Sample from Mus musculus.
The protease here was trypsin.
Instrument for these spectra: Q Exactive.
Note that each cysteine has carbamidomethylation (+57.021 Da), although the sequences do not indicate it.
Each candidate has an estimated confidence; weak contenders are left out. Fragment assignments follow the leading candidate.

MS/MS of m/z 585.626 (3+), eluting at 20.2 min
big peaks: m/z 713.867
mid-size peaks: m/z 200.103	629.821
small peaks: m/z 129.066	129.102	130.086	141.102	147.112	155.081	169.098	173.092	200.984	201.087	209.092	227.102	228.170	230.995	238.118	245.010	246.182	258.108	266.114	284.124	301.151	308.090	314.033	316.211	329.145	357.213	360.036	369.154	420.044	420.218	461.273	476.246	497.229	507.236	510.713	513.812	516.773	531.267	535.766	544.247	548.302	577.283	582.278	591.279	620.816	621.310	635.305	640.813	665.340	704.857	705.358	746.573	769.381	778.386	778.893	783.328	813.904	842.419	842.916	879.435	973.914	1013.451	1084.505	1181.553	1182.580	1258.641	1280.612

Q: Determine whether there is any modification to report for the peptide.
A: None.

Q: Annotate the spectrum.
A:
ion	m/z
b2	129.066
y1-H2O	129.102
y1-NH3	130.086
internal PA-CO	141.102
y1	147.112
internal PA	169.098
internal AE-CO	173.092
b3	200.103
internal AE	201.087
internal EP-H2O	209.092
internal EP	227.102
y2-H2O	228.170
y2	246.182
internal GAE	258.108
a4	301.151
b4	329.145
y3-NH3	357.213
y4	461.273
b6	497.229
y9++	516.773
y5	548.302
y11-H2O++	620.816
y11-NH3++	621.310
y11++	629.821
y12++	665.340
y13-H2O++	704.857
y13-NH3++	705.358
y13++	713.867
y14-H2O++	769.381
y14++	778.386
y14++ isotope	778.893
y15++	813.904
y16++	842.419
y16++ isotope	842.916
b9	879.435
y11	1258.641

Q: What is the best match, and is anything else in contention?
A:
#1 AGAEPAPERQAESSQVK (99%)

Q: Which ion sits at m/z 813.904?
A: m/z 813.904 is labelled y15++, which refers to the last 15 residues (AEPAPERQAESSQVK), charge 2+.

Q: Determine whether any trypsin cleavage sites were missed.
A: 1 left uncut: after R9.

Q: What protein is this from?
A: Kininogen, LMW (Q7M084), residues 79 to 95; number of other genes with the same peptide: 1.

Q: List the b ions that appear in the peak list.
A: b2, b3, b4, b6 and b9.